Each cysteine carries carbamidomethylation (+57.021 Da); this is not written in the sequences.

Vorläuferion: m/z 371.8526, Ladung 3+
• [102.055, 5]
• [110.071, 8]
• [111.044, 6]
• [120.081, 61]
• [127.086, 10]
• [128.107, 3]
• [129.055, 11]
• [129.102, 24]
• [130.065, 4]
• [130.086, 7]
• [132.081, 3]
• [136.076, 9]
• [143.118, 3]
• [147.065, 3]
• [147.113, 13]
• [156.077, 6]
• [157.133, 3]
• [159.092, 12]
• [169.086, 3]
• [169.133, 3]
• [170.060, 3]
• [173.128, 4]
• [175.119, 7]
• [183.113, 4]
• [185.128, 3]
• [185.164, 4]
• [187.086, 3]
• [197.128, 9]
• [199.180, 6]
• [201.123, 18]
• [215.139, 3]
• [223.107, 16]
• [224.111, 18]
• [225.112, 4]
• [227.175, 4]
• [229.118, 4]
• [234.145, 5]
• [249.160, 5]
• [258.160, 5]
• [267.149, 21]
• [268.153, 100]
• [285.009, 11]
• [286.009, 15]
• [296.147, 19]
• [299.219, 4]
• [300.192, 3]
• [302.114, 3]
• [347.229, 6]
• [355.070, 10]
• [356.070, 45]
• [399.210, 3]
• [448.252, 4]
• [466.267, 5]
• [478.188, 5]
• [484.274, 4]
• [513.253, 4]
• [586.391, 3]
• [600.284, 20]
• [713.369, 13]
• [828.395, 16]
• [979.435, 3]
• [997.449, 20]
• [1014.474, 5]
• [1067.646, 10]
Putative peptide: VWDLSNHSR [99%]
Modifications: none | Calculated mass: 1112.5363 Da | Measured neutral mass: 1112.536 Da | Stretches of unproven order: H7-S8
Peak annotations: {"y1": 175.119, "y3": 399.210, "y4": 513.253, "y5": 600.284, "y6": 713.369, "y7": 828.395, "y8": 1014.474, "y8-NH3": 997.449, "a2": 258.160, "immonium H": 110.071, "immonium W": 159.092}

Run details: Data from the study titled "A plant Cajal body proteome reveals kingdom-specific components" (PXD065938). The origin of the sample is Nicotiana benthamiana. Sample details: material: leaf nuclear fractions and isolated Cajal bodies; extract: fluorescence-activated sorted nuclei and particles, crosslink reversed; method: label-free, Orbitrap Exploris 480, top20 HCD; pooled peak list. The digesting enzyme was trypsin. The peak lists were processed by MaxQuant, which moves fragments of known charge to their 1+ m/z.